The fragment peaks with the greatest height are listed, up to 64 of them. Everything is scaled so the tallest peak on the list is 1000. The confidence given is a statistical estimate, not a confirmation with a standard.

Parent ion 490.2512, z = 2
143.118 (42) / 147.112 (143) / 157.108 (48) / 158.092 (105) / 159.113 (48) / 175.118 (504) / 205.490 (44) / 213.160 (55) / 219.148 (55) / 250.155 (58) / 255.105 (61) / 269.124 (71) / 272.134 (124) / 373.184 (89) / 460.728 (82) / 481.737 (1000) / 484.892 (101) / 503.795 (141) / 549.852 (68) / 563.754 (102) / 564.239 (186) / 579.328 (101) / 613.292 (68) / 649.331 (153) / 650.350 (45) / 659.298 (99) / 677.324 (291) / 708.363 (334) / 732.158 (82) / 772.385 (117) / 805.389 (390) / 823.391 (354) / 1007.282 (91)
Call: RDEYLQR
ID confidence: very high, 99%
Other candidates: none close
Mods: none
Formula: C41H66N14O14
Calculated monoisotopic mass: 978.4883 Da
Precursor error: -0.5 ppm
Intensity explained: 64%
Bond coverage: 6 of 6
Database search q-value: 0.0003
Order taken from the database: none
Explained peaks: 157.108: y1-18; 158.092: y1-17; 175.118: y1; 255.105: b2-17; 272.134: b2; 373.184: a3; 481.737: p-17^2+; 564.239: b4; 579.328: y4; 649.331: a5; 677.324: b5; 708.363: y5; 823.391: y6

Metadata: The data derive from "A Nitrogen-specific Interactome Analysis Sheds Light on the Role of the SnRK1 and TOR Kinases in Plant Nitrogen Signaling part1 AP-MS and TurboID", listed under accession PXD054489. The sample originates from Arabidopsis thaliana. Peptides were produced with trypsin as the protease. Mass spectrometer: Q Exactive.